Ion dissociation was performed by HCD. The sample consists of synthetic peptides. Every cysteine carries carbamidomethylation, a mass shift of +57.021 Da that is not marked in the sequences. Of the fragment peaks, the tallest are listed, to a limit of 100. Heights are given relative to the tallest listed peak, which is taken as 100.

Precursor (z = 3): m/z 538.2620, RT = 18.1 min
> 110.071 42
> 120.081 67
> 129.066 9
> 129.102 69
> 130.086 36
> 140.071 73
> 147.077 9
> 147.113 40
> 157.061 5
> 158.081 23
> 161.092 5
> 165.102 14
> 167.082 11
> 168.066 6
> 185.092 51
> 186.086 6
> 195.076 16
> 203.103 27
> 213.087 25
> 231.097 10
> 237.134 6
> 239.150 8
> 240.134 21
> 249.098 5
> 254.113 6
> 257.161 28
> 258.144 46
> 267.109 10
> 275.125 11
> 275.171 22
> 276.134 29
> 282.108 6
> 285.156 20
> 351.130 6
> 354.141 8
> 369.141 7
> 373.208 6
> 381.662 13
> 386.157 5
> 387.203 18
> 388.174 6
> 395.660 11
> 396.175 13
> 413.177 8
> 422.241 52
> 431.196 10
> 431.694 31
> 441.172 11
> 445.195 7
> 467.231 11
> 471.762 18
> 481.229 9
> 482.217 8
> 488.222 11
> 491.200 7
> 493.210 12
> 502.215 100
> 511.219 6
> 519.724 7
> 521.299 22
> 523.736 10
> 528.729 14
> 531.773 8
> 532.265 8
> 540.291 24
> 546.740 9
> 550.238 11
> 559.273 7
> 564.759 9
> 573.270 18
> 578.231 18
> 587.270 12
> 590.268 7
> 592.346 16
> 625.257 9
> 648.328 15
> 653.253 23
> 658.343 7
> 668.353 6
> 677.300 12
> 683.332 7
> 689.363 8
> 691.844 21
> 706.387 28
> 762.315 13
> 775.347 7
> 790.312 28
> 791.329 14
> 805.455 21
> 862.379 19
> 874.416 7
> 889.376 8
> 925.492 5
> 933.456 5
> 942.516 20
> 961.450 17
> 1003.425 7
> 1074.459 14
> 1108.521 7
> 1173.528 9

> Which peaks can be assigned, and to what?
y1 +K: 147.113
y2 +Q: 275.171
y3 +F: 422.241
y5 +AV: 592.346
y6 +N: 706.387
y7 +V: 805.455
y8 +H: 942.516
y8^2+: 471.762
y9^2+ +H: 540.291
y11^2+ +SE: 648.328
y12^2+ +S: 691.844
b2 +ET: 231.097
b9^2+: 511.219
b10^2+ +A: 546.740
y1-H2O: 129.102
y1-NH3: 130.086
y2-H2O: 257.161
y2-NH3: 258.144
y6-NH3: 689.363
y8-NH3: 925.492
y9-NH3^2+: 531.773
y12-NH3^2+: 683.332
b2-H2O: 213.087
b6-H2O: 653.253
b7-H2O: 790.312
b7-H2O^2+: 395.660
b8-H2O: 889.376
b8-H2O^2+: 445.195
b9-H2O: 1003.425
b9-H2O^2+: 502.215
b10-H2O: 1074.459
b11-H2O: 1173.528
b11-H2O^2+: 587.270
a2: 203.103
int NA: 186.086
int HV: 237.134
int EH-H2O: 249.098
int EH: 267.109
int HH: 275.125
int FQ: 276.134
int VNA: 285.156
int SEH: 354.141
int SSEH: 441.172
int SEHH: 491.200
immonium H: 110.071
immonium F: 120.081

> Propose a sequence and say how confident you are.
* ETSSEHHVNAVFQK (prob. 0.99)